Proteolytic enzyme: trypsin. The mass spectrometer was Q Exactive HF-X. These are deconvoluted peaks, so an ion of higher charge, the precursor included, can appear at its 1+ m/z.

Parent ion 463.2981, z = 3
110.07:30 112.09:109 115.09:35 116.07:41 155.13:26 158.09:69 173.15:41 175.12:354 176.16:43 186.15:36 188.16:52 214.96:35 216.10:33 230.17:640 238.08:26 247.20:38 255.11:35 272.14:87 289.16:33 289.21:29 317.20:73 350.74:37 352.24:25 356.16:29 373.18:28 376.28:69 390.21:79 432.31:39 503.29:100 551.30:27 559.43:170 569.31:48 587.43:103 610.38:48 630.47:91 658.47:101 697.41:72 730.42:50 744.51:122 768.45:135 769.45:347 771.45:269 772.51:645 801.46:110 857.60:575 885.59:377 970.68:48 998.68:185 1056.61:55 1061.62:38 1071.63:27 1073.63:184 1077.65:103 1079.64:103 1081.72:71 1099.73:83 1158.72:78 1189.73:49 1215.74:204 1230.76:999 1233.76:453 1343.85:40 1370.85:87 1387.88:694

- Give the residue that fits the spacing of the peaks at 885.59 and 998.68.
  The separation is 113.09, consistent with leucine or isoleucine (L/I) at residue mass 113.08.

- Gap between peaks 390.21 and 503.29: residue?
  The match is leucine or isoleucine (L/I): gap 113.08, residue mass 113.08.

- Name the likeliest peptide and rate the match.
  - (tmt)-K(tmt)ANILTNR: high, 99%

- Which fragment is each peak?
  y1 +R at 175.12; y2 +N at 289.16; y3 +T at 390.21; y4 +L at 503.29; y6 +NI at 730.42; y7 +A at 801.46; b1 +(tmt)-K(tmt) at 587.43; b2 +A at 658.47; b3 +N at 772.51; b4 +I at 885.59; b5 +L at 998.68; b6 +T at 1099.73; y1-NH3 at 158.09; y2-NH3 at 272.14; y3-NH3 at 373.18; b6-H2O at 1081.72; a1 at 559.43; a2 at 630.47; a3 at 744.51; a4 at 857.60; a5 at 970.68; precursor at 1387.88; imm(R-NH3) at 112.09; tag ion at 230.17

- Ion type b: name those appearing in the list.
  b1, b2, b3, b4, b5 and b6.

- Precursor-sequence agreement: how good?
  Expected m/z 463.2977; deviation +0.9 ppm.